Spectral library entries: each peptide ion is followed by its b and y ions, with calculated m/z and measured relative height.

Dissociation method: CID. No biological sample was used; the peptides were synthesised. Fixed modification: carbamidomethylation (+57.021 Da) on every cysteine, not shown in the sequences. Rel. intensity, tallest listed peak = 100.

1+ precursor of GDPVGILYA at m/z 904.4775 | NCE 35
426.1983 [2.0] b5,
536.3079 [2.0] y5,
539.2824 [31.0] b6,
652.3665 [71.0] b7,
732.4291 [20.0] y7,
815.4298 [100.0] b8

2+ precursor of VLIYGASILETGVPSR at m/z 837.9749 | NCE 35
326.2438 [1.5] b3,
359.2037 [83.8] y3,
458.2722 [17.7] y4,
489.3072 [1.5] b4,
515.2936 [20.6] y5,
546.3286 [2.9] b5,
593.8250 [2.9] y12++,
616.3413 [29.4] y6,
617.3657 [8.8] b6,
675.3566 [5.9] y13++,
704.3978 [5.9] b7,
731.8986 [7.4] y14++,
745.3839 [27.9] y7,
788.4407 [2.9] y15++,
817.4818 [20.6] b8,
858.4680 [41.2] y8,
930.5659 [11.8] b9,
971.5520 [8.8] y9,
1058.5841 [13.2] y10,
1059.6085 [20.6] b10,
1129.6212 [4.4] y11,
1160.6561 [13.2] b11,
1186.6426 [13.2] y12,
1217.6776 [16.2] b12,
1316.7460 [100.0] b13,
1349.7059 [7.4] y13

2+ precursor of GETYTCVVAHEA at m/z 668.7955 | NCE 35
219.0975 [1.0] y2,
288.1190 [8.0] b3,
313.1689 [1.0] y6++,
356.1565 [13.0] y3,
393.1842 [4.0] y7++,
427.1936 [20.0] y4,
443.7080 [2.0] y8++,
451.1823 [8.0] b4,
525.2397 [5.0] y9++,
526.2620 [31.0] y5,
552.2300 [12.0] b5,
559.7504 [12.0] b10++,
575.7635 [4.0] y10++,
624.2717 [100.0] b11++,
625.3304 [61.0] y6,
640.2848 [8.0] y11++,
712.2607 [3.0] b6,
785.3610 [29.0] y7,
811.3291 [12.0] b7,
886.4088 [30.0] y8,
910.3975 [11.0] b8,
981.4346 [10.0] b9,
1049.4720 [19.0] y9,
1118.4935 [14.0] b10

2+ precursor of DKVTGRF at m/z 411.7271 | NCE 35
166.0863 [2.0] y1,
244.1292 [25.0] b2,
329.1876 [7.0] b6++,
343.1976 [29.0] b3,
354.2136 [55.0] y6++,
379.2088 [12.0] y3,
444.2453 [4.0] b4,
480.2565 [88.0] y4,
579.3250 [100.0] y5